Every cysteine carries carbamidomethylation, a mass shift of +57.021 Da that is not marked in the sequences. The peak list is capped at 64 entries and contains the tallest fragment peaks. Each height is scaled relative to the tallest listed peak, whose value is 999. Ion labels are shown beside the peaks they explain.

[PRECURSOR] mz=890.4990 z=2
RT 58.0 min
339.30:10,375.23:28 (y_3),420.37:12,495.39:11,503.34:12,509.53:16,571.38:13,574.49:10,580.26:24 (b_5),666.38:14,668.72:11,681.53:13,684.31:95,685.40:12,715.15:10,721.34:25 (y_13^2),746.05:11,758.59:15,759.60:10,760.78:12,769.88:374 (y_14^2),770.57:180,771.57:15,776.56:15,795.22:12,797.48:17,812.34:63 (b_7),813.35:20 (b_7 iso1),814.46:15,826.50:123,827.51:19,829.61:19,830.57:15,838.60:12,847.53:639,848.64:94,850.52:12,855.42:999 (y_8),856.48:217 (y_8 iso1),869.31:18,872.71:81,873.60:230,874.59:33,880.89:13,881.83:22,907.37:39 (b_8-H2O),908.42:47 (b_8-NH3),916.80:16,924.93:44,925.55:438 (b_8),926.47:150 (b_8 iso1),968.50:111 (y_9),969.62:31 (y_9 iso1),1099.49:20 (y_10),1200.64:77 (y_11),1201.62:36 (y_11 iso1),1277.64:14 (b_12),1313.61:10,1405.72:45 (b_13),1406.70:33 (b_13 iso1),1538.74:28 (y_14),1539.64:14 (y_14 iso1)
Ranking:
1. LQPQITMIPPSAQPPR[+6.0201] (prob. 0.99)
PTMs: a heavy SILAC label on R16; Molecular formula: C73[13C]6H132N22O22S; Calculated monoisotopic mass: 1778.9809 Da; Precursor error: +1.5 ppm; Share of listed intensity explained: 59%; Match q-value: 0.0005; Neutral mass: 1778.983 Da

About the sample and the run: The sample comes from Mus musculus. Peptides were produced with trypsin as the protease. Which instrument? LTQ Orbitrap. Fragment masses are of low resolution, good to about 0.5 m/z.